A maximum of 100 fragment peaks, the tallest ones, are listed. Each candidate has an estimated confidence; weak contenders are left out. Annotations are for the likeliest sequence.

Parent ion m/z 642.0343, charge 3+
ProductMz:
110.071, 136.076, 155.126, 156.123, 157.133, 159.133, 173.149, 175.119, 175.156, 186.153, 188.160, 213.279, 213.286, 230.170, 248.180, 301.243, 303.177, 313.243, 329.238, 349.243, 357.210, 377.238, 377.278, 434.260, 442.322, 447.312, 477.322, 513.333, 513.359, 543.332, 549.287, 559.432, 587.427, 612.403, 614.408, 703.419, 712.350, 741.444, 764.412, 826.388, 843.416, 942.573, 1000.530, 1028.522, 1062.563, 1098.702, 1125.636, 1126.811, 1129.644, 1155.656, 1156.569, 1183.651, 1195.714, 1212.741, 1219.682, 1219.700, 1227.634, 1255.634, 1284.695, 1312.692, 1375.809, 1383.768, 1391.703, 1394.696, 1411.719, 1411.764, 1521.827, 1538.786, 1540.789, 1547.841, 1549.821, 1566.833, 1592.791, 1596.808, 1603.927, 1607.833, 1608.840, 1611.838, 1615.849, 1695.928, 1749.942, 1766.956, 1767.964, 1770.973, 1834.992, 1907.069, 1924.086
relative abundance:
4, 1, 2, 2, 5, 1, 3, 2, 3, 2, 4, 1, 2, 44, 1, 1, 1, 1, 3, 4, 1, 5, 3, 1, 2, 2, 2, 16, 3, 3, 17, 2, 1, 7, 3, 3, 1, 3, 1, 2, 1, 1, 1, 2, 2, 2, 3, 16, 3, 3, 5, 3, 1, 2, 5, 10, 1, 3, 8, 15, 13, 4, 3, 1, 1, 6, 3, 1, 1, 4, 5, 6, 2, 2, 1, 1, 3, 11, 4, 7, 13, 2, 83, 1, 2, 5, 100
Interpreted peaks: p = 1924.086 | whole tag = 230.170 | b3 = 549.287 | y2 = 513.333 | b7 = 1312.692 | y7 = 1375.809 | a7 = 1284.695 | y3 = 612.403 | b8 = 1411.764 | b1 = 377.238 | H immonium = 110.071 | a8 = 1383.768 | a1 = 349.243 | y4 = 741.444 | a6 = 1155.656 | b6 = 1183.651 | y5 = 1098.702 | y6 = 1212.741 | b5 = 826.388 | b2 = 434.260 | Y immonium = 136.076 | b4 = 712.350 | y6-NH3 = 1195.714
Rank 1: [TMT6plex]-FGDYNK[TMT6plex]EVHK[TMT6plex]
Probability: 0.99
Modifications: a TMT 6/10/11-plex tag on the N-terminus, a TMT 6/10/11-plex tag on K6 and a TMT 6/10/11-plex tag on K10
Monoisotopic mass: 1923.0823 Da
Cleavages seen: 8 of 9
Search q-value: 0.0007
Protein: Ezrin (EZR, P15311)
Measured neutral mass: 1923.081 Da
Order not shown by the fragments: H9-K10

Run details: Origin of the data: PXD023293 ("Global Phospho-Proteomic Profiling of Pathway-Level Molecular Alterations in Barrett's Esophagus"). The origin of the sample is Homo sapiens. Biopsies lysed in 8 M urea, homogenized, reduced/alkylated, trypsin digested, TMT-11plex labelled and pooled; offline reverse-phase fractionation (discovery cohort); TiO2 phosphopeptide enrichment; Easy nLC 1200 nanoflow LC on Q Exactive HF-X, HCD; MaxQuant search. Recorded for this sample: material: esophageal biopsy; multiplexed: Barrett's esophagus, paired adjacent normal and non-Barrett's control biopsies. Protease for the digest: trypsin. Mass spectrometer: Q Exactive HF-X. Peaks come from MaxQuant's processed lists, in which most multiply charged fragments are given as 1+.